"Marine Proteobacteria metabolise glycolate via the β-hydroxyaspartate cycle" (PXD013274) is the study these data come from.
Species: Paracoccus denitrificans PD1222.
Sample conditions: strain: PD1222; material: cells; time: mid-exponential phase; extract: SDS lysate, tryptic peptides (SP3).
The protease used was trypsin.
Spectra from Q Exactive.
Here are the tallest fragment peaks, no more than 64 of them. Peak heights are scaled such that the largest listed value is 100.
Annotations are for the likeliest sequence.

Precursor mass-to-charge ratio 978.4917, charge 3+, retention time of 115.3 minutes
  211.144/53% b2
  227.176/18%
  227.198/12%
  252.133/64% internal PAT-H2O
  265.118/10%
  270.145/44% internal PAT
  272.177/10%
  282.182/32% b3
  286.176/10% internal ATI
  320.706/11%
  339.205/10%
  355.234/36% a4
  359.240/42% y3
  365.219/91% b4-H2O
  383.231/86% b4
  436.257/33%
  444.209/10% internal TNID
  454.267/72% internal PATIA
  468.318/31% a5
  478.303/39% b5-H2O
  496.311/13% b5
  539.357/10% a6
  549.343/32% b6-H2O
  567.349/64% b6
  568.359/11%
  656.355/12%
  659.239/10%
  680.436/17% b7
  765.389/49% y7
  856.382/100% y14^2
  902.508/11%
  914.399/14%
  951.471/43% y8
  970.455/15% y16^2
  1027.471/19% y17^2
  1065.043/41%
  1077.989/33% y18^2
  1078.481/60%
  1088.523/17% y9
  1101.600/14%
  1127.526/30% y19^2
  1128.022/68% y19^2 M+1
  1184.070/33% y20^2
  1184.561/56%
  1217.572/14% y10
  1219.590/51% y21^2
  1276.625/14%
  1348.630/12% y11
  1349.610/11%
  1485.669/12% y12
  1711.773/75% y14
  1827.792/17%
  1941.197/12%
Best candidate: LPATIAIVTNIDPEHMEHWGSFDALR - secure
PTMs: none
Calculated monoisotopic mass: 2932.4542 Da
Mass error: -0.3 ppm
Bond coverage: 17 of 25
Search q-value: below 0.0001
Source protein: UDP-N-acetylmuramate--L-alanine ligase (murC, A1BAL4)
Stretches of unproven order: L1-P2, I11-D12, P13-E14, G20-D23, A24-R26